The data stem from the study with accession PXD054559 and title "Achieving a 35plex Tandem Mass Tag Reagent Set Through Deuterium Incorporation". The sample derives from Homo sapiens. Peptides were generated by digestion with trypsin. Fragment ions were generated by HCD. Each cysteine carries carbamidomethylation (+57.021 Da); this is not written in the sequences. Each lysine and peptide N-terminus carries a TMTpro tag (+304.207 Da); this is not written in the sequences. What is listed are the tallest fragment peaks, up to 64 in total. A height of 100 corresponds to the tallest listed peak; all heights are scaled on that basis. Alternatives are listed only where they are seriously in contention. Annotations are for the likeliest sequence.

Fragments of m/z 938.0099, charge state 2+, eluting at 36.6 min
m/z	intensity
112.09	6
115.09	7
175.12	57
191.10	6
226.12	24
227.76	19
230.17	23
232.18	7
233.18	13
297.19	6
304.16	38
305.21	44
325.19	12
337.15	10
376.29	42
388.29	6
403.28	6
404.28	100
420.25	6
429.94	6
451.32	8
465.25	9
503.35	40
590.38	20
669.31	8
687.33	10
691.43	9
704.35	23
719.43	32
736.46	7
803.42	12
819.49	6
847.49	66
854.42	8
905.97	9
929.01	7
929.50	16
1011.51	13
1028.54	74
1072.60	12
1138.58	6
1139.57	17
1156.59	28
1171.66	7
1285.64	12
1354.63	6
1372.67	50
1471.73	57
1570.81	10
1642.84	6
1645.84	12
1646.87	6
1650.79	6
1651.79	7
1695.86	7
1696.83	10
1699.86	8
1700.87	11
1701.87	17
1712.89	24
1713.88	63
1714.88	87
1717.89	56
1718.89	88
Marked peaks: {"175.12": "y1", "304.16": "y2", "704.35": "y6", "803.42": "y7", "1028.54": "y9", "1156.59": "y10", "1285.64": "y11", "1372.67": "y12", "1471.73": "y13", "404.28": "b1", "503.35": "b2", "590.38": "b3", "719.43": "b4", "847.49": "b5", "1072.60": "b7", "1171.66": "b8", "687.33": "y6-NH3", "1011.51": "y9-NH3", "1138.58": "y10-H2O", "1139.57": "y10-NH3", "376.29": "a1", "691.43": "a4", "819.49": "a5", "929.01": "precursor-H2O^2+", "929.50": "precursor-NH3^2+", "226.12": "internal QP", "325.19": "internal PQV", "112.09": "immonium R-NH3", "305.21": "cleaved tag"}
Candidates, best first:
  VVSEQPQVGTLEER	99%
Share of listed intensity explained: 59%; Bond coverage: 9 of 13; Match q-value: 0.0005; From protein: Centriole and centriolar satellite protein OFD1 (OFD1, O75665); Protein's organism: Homo sapiens; Measured neutral mass: 1874.005 Da; Order not fixed by the main ion series: P6-Q7, G9-E12